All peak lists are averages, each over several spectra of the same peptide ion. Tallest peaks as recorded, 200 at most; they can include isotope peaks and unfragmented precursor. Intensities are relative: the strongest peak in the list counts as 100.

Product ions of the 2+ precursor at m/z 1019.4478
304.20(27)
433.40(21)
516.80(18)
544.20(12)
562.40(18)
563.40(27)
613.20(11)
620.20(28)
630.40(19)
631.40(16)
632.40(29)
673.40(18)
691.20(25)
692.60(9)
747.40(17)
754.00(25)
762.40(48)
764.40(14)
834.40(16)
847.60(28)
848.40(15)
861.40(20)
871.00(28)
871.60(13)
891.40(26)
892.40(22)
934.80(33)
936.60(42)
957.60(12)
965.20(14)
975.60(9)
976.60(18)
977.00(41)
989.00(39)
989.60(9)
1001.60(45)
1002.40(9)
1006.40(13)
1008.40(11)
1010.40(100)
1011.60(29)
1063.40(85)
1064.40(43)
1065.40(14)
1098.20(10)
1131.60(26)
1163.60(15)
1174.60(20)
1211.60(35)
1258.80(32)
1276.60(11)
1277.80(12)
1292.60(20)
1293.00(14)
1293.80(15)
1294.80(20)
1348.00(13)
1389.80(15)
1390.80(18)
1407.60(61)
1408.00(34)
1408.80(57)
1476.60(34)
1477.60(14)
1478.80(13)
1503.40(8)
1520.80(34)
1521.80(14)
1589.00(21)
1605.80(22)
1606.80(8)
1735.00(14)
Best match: AVEAFIDTQGDEAEEEER
Match probability: 99%
Modified residues: none
Formula: C84H128N22O37
Calculated monoisotopic mass: 2036.8811 Da
Explained intensity: 46%
Bonds covered: 14 of 17
Interpreted peaks:
ion	m/z
y2	304.20
y3	433.40
y4-H2O	544.20
y4	562.40
b6-H2O	613.20
y5-H2O	673.40
y5	691.20
y6	762.40
y14++	834.40
b8	847.60
b8 isotope	848.40
y7	891.40
y16++	934.80
b9-H2O	957.60
b9	975.60
y8	1006.40
precursor-H2O++	1010.40
y9	1063.40
y9 isotope	1064.40
b12	1276.60
y11	1292.60
y12	1407.60
b14	1476.60
b14 isotope	1477.60
y13-NH3	1503.40
y13	1520.80
y13 isotope	1521.80
b15	1605.80
b15 isotope	1606.80

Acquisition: The sample material stems from Danio rerio. Fragmentation method: CID. Fragment m/z values are accurate only to about 0.5.